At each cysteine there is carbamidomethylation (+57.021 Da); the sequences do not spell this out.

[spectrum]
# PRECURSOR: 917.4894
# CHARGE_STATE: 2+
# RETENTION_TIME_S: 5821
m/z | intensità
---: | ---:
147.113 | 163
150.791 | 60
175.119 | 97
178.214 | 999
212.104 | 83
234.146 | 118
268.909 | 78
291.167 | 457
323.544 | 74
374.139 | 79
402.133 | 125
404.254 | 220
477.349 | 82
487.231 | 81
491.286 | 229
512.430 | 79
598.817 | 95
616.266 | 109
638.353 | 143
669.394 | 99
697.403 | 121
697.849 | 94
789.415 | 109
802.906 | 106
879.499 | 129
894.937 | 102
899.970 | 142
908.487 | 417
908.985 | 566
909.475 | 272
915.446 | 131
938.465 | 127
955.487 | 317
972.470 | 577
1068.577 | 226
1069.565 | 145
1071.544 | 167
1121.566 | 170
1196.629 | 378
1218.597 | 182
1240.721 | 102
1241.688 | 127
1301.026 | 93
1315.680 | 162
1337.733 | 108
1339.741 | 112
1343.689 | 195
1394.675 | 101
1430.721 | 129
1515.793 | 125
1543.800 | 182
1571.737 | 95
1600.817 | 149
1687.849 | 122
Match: QIRGLEEELQFSLGSK [very high, 99%]
PTMs: none
Mass error: +0.6 ppm
Stretches of unproven order: Q1-E6
Labelled peaks:
147.113	y1
234.146	y2
291.167	y3
404.254	y4
491.286	y5
598.817	b10(2+)
638.353	y6
697.403	b6
879.499	y8
908.487	p-H2O(2+)
908.985	p-NH3(2+)
938.465	b8-NH3
955.487	b8
1068.577	b9
1196.629	b10
1343.689	b11
1430.721	b12
1543.800	b13
1600.817	b14
1687.849	b15

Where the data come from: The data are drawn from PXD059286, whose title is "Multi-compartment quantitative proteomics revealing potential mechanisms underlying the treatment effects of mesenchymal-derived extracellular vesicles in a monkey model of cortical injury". Sample: Macaca mulatta. Conditions of this sample: material: depleted plasma; health: cortical injury of primary motor cortex; time: 14 days after injury (before second infusion). Enzyme used for proteolysis: trypsin. Measured on Orbitrap Fusion Lumos (HCD).